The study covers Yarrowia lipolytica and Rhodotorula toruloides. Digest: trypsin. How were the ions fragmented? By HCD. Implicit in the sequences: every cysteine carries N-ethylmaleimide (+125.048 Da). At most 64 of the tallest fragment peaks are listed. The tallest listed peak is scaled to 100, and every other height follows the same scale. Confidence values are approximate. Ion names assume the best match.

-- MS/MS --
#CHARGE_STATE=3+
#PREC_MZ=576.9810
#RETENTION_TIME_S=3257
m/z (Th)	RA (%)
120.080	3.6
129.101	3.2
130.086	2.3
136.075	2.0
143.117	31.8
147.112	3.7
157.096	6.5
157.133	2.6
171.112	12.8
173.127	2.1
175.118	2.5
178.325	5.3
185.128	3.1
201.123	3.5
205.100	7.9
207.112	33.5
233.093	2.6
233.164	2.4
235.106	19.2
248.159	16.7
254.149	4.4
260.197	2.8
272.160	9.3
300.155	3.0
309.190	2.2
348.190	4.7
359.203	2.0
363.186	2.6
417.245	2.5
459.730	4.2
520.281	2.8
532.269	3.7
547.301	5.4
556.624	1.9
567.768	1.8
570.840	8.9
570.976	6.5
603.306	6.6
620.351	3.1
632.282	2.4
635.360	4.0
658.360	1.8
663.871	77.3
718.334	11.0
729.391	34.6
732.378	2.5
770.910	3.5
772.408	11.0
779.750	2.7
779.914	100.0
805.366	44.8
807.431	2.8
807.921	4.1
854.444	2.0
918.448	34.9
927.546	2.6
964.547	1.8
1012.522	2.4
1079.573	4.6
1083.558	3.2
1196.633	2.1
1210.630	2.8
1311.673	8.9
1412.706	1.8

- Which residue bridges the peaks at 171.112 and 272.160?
  The spacing comes out at 101.048. That corresponds to threonine (T), residue mass 101.048.

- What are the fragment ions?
  y1-H2O 129.101
y1-NH3 130.086
a2 143.117
y1 147.112
internal AI-CO 157.133
b2 171.112
internal VT-CO 173.127
internal AI 185.128
internal VT 201.123
internal TM-CO 205.100
internal TM 233.093
y2 248.159
b3-H2O 254.149
b3 272.160
internal ALD 300.155
y3 363.186
y15+++ 520.281
y5 547.301
y11++ 570.840
parent-H2O+++ 570.976
y12++ 635.360
y13++ 663.871
y14++ 729.391
b15-H2O++ 732.378
y15-H2O++ 770.910
y15++ 779.914
y9 927.546

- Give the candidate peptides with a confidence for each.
  AVTMGEGRPVAIALDTK (0.99)